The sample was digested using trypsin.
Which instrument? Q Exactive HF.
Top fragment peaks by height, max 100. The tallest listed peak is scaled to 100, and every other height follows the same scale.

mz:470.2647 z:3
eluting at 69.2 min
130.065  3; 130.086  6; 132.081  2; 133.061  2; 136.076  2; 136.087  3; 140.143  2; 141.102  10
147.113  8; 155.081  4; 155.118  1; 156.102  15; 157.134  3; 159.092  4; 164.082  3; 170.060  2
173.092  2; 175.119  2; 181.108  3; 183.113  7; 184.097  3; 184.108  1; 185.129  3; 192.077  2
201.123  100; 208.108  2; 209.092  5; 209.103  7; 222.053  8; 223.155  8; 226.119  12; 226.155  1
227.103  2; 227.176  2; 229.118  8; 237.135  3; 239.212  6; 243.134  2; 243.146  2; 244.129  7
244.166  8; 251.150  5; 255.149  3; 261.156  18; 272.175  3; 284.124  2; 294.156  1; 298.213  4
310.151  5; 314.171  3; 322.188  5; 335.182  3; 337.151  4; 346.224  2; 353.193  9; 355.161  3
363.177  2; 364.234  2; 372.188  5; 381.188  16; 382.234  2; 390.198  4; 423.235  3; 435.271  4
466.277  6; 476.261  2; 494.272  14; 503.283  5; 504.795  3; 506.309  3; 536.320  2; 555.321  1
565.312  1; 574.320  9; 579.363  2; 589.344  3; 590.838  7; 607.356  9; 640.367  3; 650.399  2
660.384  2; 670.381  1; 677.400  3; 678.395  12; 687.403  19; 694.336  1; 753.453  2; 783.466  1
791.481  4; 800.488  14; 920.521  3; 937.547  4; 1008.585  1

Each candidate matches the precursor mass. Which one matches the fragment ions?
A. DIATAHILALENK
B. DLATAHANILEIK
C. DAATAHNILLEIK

DIATAHILALENK, candidate A. Matched ions (b and y): 13 for A, 8 for B and 1 for C.

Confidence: 0.99
Explained peaks: a2+ (201.123) | y6+ (687.403) | y2+ (261.156) | int. ATAH (381.188) | y7+ (800.488) | y5+ (574.320) | b2+ (229.118) | y1+ (147.113) | int. HI-CO (223.155) | y2-NH3+ (244.129) | int. AH (209.103) | y11++ (590.838) | y1-NH3+ (130.086) | y3-H2O+ (372.188) | int. TAH (310.151) | y4+ (503.283) | int. AHI (322.188) | int. HI (251.150) | y3+ (390.198) | int. AT-H2O (155.081) | int. ILA (298.213) | int. AHIL (435.271) | y8+ (937.547) | int. IA (185.129) | int. AH-CO (181.108) | y8-NH3+ (920.521) | int. TAHI (423.235) | y9++ (504.795) | int. IA-CO (157.134) | int. ALE (314.171) | y2-H2O+ (243.146) | int. LE (243.134) | int. HIL (364.234) | int. AT (173.092) | int. IL (227.176) | y9+ (1008.585) | y10++ (555.321) | y7-NH3+ (783.466) | y6-NH3+ (670.381)